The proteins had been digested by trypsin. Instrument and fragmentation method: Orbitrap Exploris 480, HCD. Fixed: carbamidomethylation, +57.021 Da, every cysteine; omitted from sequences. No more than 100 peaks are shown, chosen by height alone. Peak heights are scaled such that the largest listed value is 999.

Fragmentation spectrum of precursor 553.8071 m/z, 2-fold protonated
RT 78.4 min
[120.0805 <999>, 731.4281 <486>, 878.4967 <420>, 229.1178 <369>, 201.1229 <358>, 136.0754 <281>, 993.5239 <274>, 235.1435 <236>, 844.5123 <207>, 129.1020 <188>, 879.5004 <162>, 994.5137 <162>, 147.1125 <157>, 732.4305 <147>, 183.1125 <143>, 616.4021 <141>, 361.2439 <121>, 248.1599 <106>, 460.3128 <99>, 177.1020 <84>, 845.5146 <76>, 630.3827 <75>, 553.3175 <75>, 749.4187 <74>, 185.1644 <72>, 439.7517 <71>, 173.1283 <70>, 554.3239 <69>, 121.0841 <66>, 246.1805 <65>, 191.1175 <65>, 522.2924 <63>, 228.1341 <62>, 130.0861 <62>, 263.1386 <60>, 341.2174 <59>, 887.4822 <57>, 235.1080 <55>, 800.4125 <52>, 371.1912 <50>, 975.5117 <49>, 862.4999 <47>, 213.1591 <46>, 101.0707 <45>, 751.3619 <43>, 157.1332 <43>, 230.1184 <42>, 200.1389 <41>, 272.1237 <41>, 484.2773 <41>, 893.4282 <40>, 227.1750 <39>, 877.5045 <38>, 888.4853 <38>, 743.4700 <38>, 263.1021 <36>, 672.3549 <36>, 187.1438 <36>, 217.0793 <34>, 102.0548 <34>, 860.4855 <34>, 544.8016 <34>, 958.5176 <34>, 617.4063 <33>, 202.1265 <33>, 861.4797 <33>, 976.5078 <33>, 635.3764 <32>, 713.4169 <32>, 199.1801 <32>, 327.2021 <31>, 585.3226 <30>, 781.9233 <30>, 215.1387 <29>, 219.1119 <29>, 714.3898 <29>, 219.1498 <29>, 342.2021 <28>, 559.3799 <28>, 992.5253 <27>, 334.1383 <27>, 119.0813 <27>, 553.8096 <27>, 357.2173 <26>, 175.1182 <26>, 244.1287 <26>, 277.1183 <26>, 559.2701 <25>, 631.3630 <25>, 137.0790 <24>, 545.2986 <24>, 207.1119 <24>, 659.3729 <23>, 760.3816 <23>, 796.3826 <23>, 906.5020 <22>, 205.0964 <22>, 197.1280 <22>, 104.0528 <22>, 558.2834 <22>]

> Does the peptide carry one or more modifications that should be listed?
Yes, it carries deamidation on N4.

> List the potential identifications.
LDFN(+0.98)GVVLTK
P(correct): 99%
Alternative assignments: n/a

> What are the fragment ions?
147.1125 is y1 +K; 248.1599 is y2 +T; 361.2439 is y3 +L; 460.3128 is y4 +V; 559.3799 is y5 +V; 616.4021 is y6 +G; 731.4281 is y7 +N(+0.98); 878.4967 is y8 +F; 439.7517 is y8++; 993.5239 is y9 +D; 229.1178 is b2 +LD; 129.1020 is y1-H2O; 130.0861 is y1-NH3; 713.4169 is y7-H2O; 860.4855 is y8-H2O; 975.5117 is y9-H2O; 201.1229 is a2; 544.8016 is precursor-H2O++; 553.8096 is precursor++; 185.1644 is internal VL-CO; 187.1438 is internal LT-CO; 197.1280 is internal LT-H2O; 213.1591 is internal VL; 215.1387 is internal LT; 235.1080 is internal DF-CO; 263.1021 is internal DF; 272.1237 is internal N(+0.98)GV; 371.1912 is internal N(+0.98)GVV; 120.0805 is immonium F; 121.0841 is immonium F isotope; 202.1265 is a2 isotope; 230.1184 is b2 isotope; 545.2986 is precursor-H2O++ isotope; 617.4063 is y6 isotope; 732.4305 is y7 isotope; 879.5004 is y8 isotope; 976.5078 is y9-H2O isotope

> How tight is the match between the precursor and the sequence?
Error -2.1 ppm vs. calculated m/z 553.8082.